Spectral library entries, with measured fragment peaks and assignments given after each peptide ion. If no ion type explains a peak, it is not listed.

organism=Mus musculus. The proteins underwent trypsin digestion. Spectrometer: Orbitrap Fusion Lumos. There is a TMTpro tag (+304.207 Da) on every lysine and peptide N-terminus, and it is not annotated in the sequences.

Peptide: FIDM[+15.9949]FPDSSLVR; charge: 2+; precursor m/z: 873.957
(120.0804,75) imm. F
(175.1182,422) y1
(305.2133,249) whole tag
(424.2867,211) a1
(452.2816,365) b1
(474.3025,73) y4
(537.3688,107) a2
(561.3339,999) y5
(565.3644,157) b2
(680.3914,439) b3
(763.4265,130) b4-CH4SO
(773.4141,178) y7
(827.4291,117) b4
(910.4966,144) b5-CH4SO
(920.4773,154) y8
(974.4930,161) b5
(1003.5171,737) y9-CH4SO
(1067.5126,146) y9
(1118.5426,148) y10-CH4SO
(1122.5734,106) b7-CH4SO
(1231.6283,123) y11-CH4SO
Confidence: confident, 99%

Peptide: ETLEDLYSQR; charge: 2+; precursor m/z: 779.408
(136.0753,113) imm. Y
(175.1185,333) y1
(216.0972,71) int SQ
(305.2135,128) whole tag
(373.1822,117) y3-NH3
(390.2083,78) y3
(406.2607,68) a1
(434.2556,278) b1
(535.3027,115) b2
(553.2700,88) y4
(648.3872,102) b3
(666.3544,999) y5
(777.4273,111) b4
(781.3796,209) y6
(892.4531,582) b5
(1005.5344,233) b6
(1023.5073,64) y8
(1124.5503,267) y9
(1168.5972,94) b7
Confidence: confident, 99%

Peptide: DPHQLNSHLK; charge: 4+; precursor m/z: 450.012
(110.0710,554) imm. H
(235.1186,291) int PH
(266.1245,69) int HQ
(305.2142,115) whole tag
(363.1773,61) int PHQ
(420.2418,999) b1
(517.2947,70) b2
(564.4046,300) y2
(654.3545,38) b3
(677.3389,45) int PHQLNS
(701.4636,105) y3
(782.4122,41) b4
(788.4953,47) y4
(902.5399,34) y5
(1015.6212,34) y6
(1125.6692,34) y7-H2O
(1143.6840,29) y7
(1280.7407,79) y8
Confidence: confident, 99%